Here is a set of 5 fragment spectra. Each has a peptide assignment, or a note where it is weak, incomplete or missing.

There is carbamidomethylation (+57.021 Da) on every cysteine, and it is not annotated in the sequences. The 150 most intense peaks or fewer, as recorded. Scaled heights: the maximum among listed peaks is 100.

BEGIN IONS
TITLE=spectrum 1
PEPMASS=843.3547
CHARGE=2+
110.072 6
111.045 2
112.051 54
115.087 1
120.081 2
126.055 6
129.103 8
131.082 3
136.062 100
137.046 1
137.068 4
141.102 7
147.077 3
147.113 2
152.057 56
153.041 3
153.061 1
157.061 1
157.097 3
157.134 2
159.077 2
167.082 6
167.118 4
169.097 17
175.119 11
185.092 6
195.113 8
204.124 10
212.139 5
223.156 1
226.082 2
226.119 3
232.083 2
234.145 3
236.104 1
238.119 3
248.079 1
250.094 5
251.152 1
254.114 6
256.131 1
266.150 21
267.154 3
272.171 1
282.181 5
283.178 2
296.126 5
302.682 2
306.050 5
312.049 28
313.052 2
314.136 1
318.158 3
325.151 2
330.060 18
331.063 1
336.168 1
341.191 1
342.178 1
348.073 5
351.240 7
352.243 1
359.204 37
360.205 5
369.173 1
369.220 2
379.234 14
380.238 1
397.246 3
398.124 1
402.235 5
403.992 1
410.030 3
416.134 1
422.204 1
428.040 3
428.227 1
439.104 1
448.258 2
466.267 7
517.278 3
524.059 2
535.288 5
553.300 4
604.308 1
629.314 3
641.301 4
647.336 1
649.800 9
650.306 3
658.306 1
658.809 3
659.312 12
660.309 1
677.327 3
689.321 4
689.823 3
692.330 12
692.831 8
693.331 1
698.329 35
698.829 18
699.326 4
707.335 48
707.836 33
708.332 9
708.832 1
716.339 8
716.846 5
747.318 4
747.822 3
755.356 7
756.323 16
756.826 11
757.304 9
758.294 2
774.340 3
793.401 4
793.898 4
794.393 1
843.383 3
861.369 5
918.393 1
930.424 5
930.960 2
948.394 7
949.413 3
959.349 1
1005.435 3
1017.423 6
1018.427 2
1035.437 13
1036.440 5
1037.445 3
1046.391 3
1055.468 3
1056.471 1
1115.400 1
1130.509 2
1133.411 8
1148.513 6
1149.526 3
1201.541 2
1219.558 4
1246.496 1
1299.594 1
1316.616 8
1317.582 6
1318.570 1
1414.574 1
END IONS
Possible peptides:
* SSPPALSSSDSGSS[+79.9663]PSR (confidence 0.70)
* SSPPALSSSDS[+79.9663]GSSPSR (confidence 0.15)
* SSPPALSSSDSGS[+79.9663]SPSR (confidence 0.05)
Precursor neutral mass: 1684.695 Da
Peak annotations under the best match:
175.119  y1 +R
359.204  y3 +PS
959.349  y9
1133.411  y11 +SS
1246.496  y12 +L
1414.574  y14 +PA
756.323  y15 2+ +P
369.173  b4
553.300  b6 +AL
341.191  y3-H2O
342.178  y3-NH3
428.227  y4-H3PO4
659.312  y7-H3PO4
774.340  y8-H3PO4
861.369  y9-H3PO4
948.394  y10-H3PO4
1035.437  y11-H3PO4
1115.400  y11-H2O
1148.513  y12-H3PO4
1219.558  y13-H3PO4
1316.616  y14-H3PO4
658.809  y14-H3PO4 2+
707.335  y15-H3PO4 2+
747.318  y15-H2O 2+
157.061  b2-H2O
254.114  b3-H2O
422.204  b5-H2O
535.288  b6-H2O
1055.468  b12-H2O
147.077  a2
266.150  int. PPA
282.181  int. PAL
379.234  int. PPAL
466.267  int. PPALS
267.154  int. PPA iso1
360.205  y3 iso1
380.238  int. PPAL iso1
707.836  y15-H3PO4 2+ iso1
708.332  y15-H3PO4 2+ iso2
708.832  y15-H3PO4 2+ iso3
747.822  y15-H2O 2+ iso1
756.826  y15 2+ iso1
1036.440  y11-H3PO4 iso1
1037.445  y11-H3PO4 iso2
1056.471  b12-H2O iso1
1149.526  y12-H3PO4 iso1

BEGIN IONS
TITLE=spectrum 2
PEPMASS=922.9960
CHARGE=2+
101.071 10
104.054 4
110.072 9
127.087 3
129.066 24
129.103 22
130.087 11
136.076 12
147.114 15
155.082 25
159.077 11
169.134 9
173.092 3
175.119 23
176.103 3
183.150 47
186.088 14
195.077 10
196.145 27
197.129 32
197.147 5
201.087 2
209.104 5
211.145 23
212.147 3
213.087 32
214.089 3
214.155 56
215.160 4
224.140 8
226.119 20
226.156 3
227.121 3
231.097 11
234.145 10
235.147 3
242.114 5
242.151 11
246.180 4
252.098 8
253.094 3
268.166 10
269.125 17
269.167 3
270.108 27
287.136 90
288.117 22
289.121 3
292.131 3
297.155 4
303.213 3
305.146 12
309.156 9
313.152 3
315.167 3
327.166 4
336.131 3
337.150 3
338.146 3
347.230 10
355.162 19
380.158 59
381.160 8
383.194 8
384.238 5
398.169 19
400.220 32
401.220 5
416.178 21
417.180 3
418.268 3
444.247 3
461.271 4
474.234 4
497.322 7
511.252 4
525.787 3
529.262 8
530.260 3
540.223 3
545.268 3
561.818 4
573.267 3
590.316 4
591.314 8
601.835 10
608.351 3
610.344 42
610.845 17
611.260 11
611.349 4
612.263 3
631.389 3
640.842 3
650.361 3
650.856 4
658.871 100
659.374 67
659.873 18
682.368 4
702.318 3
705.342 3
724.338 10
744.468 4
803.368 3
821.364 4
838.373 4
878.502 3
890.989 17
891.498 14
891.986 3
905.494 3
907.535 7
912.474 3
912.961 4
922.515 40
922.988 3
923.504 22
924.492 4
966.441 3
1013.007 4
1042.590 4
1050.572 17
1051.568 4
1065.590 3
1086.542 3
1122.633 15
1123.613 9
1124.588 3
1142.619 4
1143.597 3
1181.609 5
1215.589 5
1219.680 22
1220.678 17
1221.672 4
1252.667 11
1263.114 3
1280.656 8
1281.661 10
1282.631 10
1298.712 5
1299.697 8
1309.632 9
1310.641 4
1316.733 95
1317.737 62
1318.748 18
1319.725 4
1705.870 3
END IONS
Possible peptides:
* LNRLPAGGVGDMVM[+15.9949]ATVK (confidence 0.90)
Chemical formula: C78H137N23O24S2
Share of listed intensity explained: 9%
Precursor neutral mass: 1843.977 Da
Stretches of unproven order: L1-R3, P5-D11
Peak annotations:
147.114  y1 +K
246.180  y2 +V
347.230  y3 +T
418.268  y4 +A
384.238  b3 +LNR
497.322  b4 +L
1050.572  b11
525.787  b11 2+
1181.609  b12 +M
591.314  b12 2+
1280.656  b13 +V
640.842  b13 2+
129.103  y1-H2O
130.087  y1-NH3
890.989  precursor-CH4SO 2+
922.988  precursor 2+
104.054  imm. M
891.498  precursor-CH4SO 2+ iso1
1051.568  b11 iso1
1281.661  b13 iso1

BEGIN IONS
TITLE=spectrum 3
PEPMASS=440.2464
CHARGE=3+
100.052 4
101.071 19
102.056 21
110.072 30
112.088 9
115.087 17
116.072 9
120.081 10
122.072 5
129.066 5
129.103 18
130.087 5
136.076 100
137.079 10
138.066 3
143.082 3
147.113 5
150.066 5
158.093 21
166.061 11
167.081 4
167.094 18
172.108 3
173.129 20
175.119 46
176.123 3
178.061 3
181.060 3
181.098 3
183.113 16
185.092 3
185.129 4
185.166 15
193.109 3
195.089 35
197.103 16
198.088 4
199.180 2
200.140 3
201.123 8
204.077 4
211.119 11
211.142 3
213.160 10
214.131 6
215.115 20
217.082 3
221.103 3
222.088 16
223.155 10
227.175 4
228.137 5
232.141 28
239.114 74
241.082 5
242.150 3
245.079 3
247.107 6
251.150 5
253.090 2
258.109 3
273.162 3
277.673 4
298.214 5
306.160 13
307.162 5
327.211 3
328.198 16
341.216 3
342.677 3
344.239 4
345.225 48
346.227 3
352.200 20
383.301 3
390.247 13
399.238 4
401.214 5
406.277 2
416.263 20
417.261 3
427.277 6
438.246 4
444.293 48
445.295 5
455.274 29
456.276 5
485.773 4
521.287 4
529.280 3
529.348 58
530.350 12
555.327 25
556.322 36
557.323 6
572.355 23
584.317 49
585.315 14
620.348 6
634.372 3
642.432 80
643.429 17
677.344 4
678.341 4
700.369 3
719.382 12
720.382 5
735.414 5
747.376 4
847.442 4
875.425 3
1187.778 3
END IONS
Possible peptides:
* GRLQEYQVIGR (confidence 0.99)
Chemical formula: C57H95N19O17
Share of listed intensity explained: 47%
Precursor neutral mass: 1317.717 Da
Stretches of unproven order: G1-R2
Peak annotations:
175.119  y1 +R
232.141  y2 +G
345.225  y3 +I
444.293  y4 +V
572.355  y5 +Q
735.414  y6 +Y
214.131  b2 +GR
327.211  b3 +L
455.274  b4 +Q
228.137  b4 2+
584.317  b5 +E
747.376  b6 +Y
875.425  b7 +Q
158.093  y1-NH3
215.115  y2-NH3
328.198  y3-NH3
555.327  y5-NH3
847.442  y7-NH3
197.103  b2-NH3
438.246  b4-NH3
427.277  a4
556.322  a5
719.382  a6
341.216  int. QVI
101.071  imm. Q
102.056  imm. E
112.088  imm. R-NH3
136.076  imm. Y
137.079  imm. Y iso1
176.123  y1 iso1
346.227  y3 iso1
445.295  y4 iso1
456.276  b4 iso1
557.323  a5 iso1
585.315  b5 iso1
720.382  a6 iso1

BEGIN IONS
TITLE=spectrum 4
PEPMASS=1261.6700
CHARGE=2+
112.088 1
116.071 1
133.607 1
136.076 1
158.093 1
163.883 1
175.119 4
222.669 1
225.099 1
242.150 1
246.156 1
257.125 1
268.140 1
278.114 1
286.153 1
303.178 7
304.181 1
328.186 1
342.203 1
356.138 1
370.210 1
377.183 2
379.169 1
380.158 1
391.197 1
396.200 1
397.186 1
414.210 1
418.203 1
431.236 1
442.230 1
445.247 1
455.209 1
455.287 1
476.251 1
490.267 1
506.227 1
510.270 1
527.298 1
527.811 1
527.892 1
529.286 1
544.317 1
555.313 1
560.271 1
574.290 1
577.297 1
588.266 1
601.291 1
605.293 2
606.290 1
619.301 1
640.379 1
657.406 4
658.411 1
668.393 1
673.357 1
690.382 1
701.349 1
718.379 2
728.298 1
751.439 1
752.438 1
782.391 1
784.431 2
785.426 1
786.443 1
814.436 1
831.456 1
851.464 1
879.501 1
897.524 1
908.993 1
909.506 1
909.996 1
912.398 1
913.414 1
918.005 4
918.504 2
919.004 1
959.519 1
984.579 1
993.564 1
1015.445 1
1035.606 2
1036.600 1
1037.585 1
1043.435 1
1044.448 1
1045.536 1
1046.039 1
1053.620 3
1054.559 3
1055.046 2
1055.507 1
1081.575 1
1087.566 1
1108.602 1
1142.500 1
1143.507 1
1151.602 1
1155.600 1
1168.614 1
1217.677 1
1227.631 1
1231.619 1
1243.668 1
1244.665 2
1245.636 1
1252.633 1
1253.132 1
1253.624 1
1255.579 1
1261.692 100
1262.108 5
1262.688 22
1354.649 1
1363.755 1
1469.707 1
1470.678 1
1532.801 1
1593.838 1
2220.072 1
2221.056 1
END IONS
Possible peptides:
* LVSDGTDSHMVLVDLRPIGVDGAR (confidence 0.90)
Chemical formula: C107H180N32O36S
Share of listed intensity explained: 19%
Precursor neutral mass: 2521.325 Da
Stretches of unproven order: L1-V2, S3-D4, G5-D7, S8-H9, L15-R16, P17-I18, G19-V20
Peak annotations:
175.119  y1 +R
246.156  y2 +A
303.178  y3 +G
418.203  y4 +D
574.290  y6 +GV
784.431  y8 +PI
1053.620  y10 +LR
918.005  y17 2+
1054.559  y20 2+ +GTD
1155.600  y22 2+ +SD
912.398  b9
1043.435  b10 +M
1142.500  b11 +V
1255.579  b12 +L
1354.649  b13 +V
1469.707  b14 +D
158.093  y1-NH3
286.153  y3-NH3
1035.606  y10-H2O
1151.602  y11-NH3
1363.755  y13-NH3
908.993  y17-H2O 2+
909.506  y17-NH3 2+
1045.536  y20-H2O 2+
619.301  b12-H2O 2+
1015.445  a10
1252.633  precursor-H2O 2+
225.099  int. SH
328.186  int. LVD
356.138  int. SHM
455.209  int. SHMV
112.088  imm. R-NH3
304.181  y3 iso1
918.504  y17 2+ iso1
919.004  y17 2+ iso2
1046.039  y20-H2O 2+ iso1
1143.507  b11 iso1
1253.132  precursor-H2O 2+ iso1
1253.624  precursor-H2O 2+ iso2

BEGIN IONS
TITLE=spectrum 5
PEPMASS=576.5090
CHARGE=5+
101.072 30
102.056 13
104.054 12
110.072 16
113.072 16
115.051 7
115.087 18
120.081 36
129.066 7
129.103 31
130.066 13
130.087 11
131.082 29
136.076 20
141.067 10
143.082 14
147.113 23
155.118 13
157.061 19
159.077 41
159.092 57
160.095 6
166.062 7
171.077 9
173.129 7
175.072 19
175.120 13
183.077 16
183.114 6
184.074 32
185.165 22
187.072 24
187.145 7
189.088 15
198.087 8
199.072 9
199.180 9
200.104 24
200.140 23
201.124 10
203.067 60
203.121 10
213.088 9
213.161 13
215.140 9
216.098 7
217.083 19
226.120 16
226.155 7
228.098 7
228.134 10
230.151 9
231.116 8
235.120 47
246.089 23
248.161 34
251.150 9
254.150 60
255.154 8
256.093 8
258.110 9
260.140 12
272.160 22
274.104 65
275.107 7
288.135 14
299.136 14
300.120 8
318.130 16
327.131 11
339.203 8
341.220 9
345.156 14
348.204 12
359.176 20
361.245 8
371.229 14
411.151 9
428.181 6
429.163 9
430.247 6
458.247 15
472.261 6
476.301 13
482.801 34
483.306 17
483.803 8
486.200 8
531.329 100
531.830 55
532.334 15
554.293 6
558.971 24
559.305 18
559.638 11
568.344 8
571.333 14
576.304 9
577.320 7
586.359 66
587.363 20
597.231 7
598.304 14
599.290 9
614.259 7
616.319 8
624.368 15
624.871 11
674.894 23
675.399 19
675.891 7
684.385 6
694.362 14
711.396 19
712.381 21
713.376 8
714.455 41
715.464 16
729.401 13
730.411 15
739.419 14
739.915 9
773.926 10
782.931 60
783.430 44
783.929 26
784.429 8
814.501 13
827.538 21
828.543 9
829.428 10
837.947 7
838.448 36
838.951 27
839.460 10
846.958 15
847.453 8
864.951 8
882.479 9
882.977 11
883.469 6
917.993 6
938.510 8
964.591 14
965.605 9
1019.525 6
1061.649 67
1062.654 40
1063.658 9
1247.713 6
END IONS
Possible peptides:
* GTIVMNLLSDAAQSETWPHIKPQITK (confidence 0.99)
Chemical formula: C128H208N34O39S
Share of listed intensity explained: 80%
Precursor neutral mass: 2877.509 Da
Stretches of unproven order: G1-T2, M5-N6, L8-D10, P22-Q23
Peak annotations:
147.113  y1 +K
248.161  y2 +T
361.245  y3 +I
586.359  y5 +PQ
714.455  y6 +K
827.538  y7 +I
964.591  y8 +H
482.801  y8 2+
1061.649  y9 +P
531.329  y9 2+
1247.713  y10 +W
624.368  y10 2+
674.894  y11 2+ +T
739.419  y12 2+ +E
782.931  y13 2+ +S
846.958  y14 2+ +Q
882.479  y15 2+ +A
917.993  y16 2+ +A
159.077  b2 +GT
272.160  b3 +I
371.229  b4 +V
616.319  b6 +MN
729.401  b7 +L
129.103  y1-H2O
130.087  y1-NH3
230.151  y2-H2O
568.344  y5-H2O
730.411  y12-H2O 2+
773.926  y13-H2O 2+
837.947  y14-H2O 2+
838.448  y14-NH3 2+
141.067  b2-H2O
254.150  b3-H2O
598.304  b6-H2O
599.290  b6-NH3
711.396  b7-H2O
712.381  b7-NH3
131.082  a2
115.087  int. AA-CO
143.082  int. AA
173.129  int. LS-CO
175.072  int. SD-CO
183.114  int. LS-H2O
185.165  int. IV-CO
187.072  int. DA
187.145  int. TI-CO
189.088  int. SE-CO
198.087  int. QS-H2O
199.072  int. SE-H2O
200.104  int. AQ
200.140  int. NL-CO
201.124  int. LS
203.067  int. SD
203.121  int. VM-CO
213.161  int. IV
215.140  int. TI
216.098  int. QS
217.083  int. SE
226.120  int. PQ
226.155  int. KP
228.134  int. NL
231.116  int. VM
235.120  int. PH
251.150  int. HI
256.093  int. SDA-H2O
258.110  int. DAA
260.140  int. TW-CO
274.104  int. SDA
288.135  int. TW
300.120  int. SET-H2O
318.130  int. SET
339.203  int. PQI
341.220  int. NLL
348.204  int. PHI
359.176  int. MNL
458.247  int. IVMN
472.261  int. MNLL
476.301  int. PHIK
101.072  imm. Q
102.056  imm. E
104.054  imm. M
110.072  imm. H
159.092  imm. W
160.095  imm. W iso1
255.154  b3-H2O iso1
275.107  int. SDA iso1
483.306  y8 2+ iso1
483.803  y8 2+ iso2
531.830  y9 2+ iso1
532.334  y9 2+ iso2
587.363  y5 iso1
624.871  y10 2+ iso1
675.399  y11 2+ iso1
715.464  y6 iso1
739.915  y12 2+ iso1
783.430  y13 2+ iso1
783.929  y13 2+ iso2
784.429  y13 2+ iso3
828.543  y7 iso1
838.951  y14-NH3 2+ iso1
839.460  y14-NH3 2+ iso2
847.453  y14 2+ iso1
882.977  y15 2+ iso1
1062.654  y9 iso1
1063.658  y9 iso2

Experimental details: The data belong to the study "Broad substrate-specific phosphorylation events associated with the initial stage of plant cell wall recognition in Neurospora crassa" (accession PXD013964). The sample analysed here came from Neurospora crassa. The proteins had been digested by trypsin. Instrument of acquisition: Q Exactive.